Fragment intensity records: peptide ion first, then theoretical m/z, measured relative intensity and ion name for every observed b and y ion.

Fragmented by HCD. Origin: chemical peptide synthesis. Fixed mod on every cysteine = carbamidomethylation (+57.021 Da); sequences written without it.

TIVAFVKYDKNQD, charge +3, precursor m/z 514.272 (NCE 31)
```
663.838 : 100 y11++
215.139 : 38 b2
614.304 : 37 y10++
578.785 : 22 y9++
910.427 : 18 y7
782.332 : 17 y6
455.717 : 8 y7++
505.251 : 8 y8++
619.268 : 7 y5
1009.495 : 7 y8
262.103 : 5 y2
376.146 : 5 y3
720.380 : 5 y12++
314.207 : 4 b3
1156.563 : 4 y9
504.241 : 3 y4
385.245 : 1 b4
1227.600 : 1 y10
```

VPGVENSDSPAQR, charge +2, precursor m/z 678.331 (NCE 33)
```
628.797 : 100 y12++
1003.444 : 29 y9
558.299 : 25 y5
1159.534 : 22 y11
874.401 : 20 y8
254.150 : 19 b3
760.358 : 11 y7
471.267 : 9 y4
673.326 : 8 y6
197.128 : 6 b2
175.119 : 5 y1
353.218 : 5 b4
1102.512 : 5 y10
1256.587 : 4 y12
482.261 : 3 b5
798.363 : 3 b8
303.178 : 2 y2
596.304 : 1 b6
```

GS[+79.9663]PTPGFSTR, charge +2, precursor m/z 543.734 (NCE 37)
```
664.341 : 100 y6
765.389 : 20 y7
567.289 : 13 y5
332.674 : 11 y6++
175.119 : 8 y1
363.199 : 5 y3
510.267 : 4 y4
862.442 : 3 y8
276.167 : 1 y2
```

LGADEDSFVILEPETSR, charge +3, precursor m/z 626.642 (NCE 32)
```
589.294 : 100 y5
934.415 : 37 b9
718.337 : 24 y6
831.421 : 21 y7
835.347 : 20 b8
175.119 : 17 y1
1047.499 : 16 b10
295.151 : 15 y5++
944.505 : 10 y8
363.199 : 5 y3
601.246 : 5 b6
688.278 : 5 b7
262.151 : 4 y2
486.219 : 4 b5
171.113 : 2 b2
```

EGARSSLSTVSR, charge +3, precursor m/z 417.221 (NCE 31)
```
549.299 : 100 y5
361.219 : 59 y3
462.267 : 56 y4
262.151 : 42 y2
175.119 : 19 y1
588.274 : 15 b6
560.807 : 14 y11++
532.296 : 9 y10++
701.358 : 9 b7
231.637 : 4 y4++
662.383 : 4 y6
788.390 : 4 b8
181.113 : 2 y3++
889.437 : 2 b9
187.071 : 1 b2
414.210 : 1 b4
```

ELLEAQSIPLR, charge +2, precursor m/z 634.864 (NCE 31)
```
784.468 : 100 y7
243.134 : 91 b2
385.256 : 90 y3
913.510 : 88 y8
713.430 : 61 y6
585.372 : 60 y5
1026.594 : 53 y9
498.340 : 17 y4
175.119 : 16 y1
356.218 : 12 b3
485.261 : 6 b4
556.298 : 3 b5
288.203 : 2 y2
457.259 : 2 y8++
513.801 : 2 y9++
684.356 : 2 b6
771.388 : 2 b7
```

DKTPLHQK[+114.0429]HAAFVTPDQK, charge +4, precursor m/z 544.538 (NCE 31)
```
487.251 : 100 y4
588.299 : 65 y5
275.171 : 42 y2
447.906 : 41 b11+++
744.889 : 41 b12++
687.367 : 39 y6
644.674 : 37 y16+++
671.355 : 36 b11++
244.129 : 33 b2
496.928 : 32 b12+++
834.436 : 29 y7
794.423 : 27 b13++
844.947 : 19 b14++
345.177 : 16 b3
424.227 : 16 b10+++
600.318 : 16 b9++
147.113 : 15 y1
563.634 : 15 b14+++
610.992 : 15 y15+++
529.951 : 14 b13+++
905.473 : 11 y8
390.198 : 10 y3
635.836 : 9 b10++
294.653 : 7 y5++
346.690 : 6 b6++
742.386 : 6 y12++
810.916 : 6 y13++
692.373 : 5 b6
400.548 : 4 b9+++
555.314 : 4 b5
417.721 : 3 y7++
540.946 : 3 y13+++
557.288 : 3 y10++
820.431 : 3 b7
950.987 : 3 b16++
976.510 : 3 y9
173.092 : 2 b3++
344.187 : 2 y6++
495.260 : 2 y12+++
678.357 : 2 y11++
```